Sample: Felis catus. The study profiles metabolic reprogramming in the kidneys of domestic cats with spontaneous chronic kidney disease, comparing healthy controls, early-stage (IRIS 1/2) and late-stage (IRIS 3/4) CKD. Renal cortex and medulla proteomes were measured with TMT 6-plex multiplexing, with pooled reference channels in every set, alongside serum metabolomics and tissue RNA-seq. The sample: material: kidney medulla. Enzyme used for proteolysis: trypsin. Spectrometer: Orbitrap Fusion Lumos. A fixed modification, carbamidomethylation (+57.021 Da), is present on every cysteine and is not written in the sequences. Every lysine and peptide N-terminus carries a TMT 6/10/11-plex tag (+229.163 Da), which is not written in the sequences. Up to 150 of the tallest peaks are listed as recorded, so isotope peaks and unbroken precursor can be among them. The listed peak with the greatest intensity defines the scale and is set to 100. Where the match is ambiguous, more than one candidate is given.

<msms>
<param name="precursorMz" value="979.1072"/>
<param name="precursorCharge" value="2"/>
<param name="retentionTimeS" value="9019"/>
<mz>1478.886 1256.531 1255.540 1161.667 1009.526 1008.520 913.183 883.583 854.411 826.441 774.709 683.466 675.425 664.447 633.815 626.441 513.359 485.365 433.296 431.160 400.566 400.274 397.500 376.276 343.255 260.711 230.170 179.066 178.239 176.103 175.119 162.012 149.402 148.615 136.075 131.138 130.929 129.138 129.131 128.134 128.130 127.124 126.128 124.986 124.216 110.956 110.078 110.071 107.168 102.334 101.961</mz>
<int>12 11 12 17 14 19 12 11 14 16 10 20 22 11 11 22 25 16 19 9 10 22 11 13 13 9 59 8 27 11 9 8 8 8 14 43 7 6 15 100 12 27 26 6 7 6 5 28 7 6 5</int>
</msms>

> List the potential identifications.
* LGLLGLSNTIALEGK, probability 99%

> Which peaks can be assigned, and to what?
376.276 y1
433.296 y2
675.425 y4
1161.667 y9
343.255 b1
400.274 b2
513.359 b3
626.441 b4
683.466 b5
883.583 b7
485.365 a3
230.170 intact tag
126.128 reporter ion
127.124 reporter ion
128.130 reporter ion
128.134 reporter ion
129.131 reporter ion
129.138 reporter ion
131.138 reporter ion

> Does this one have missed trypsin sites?
None present.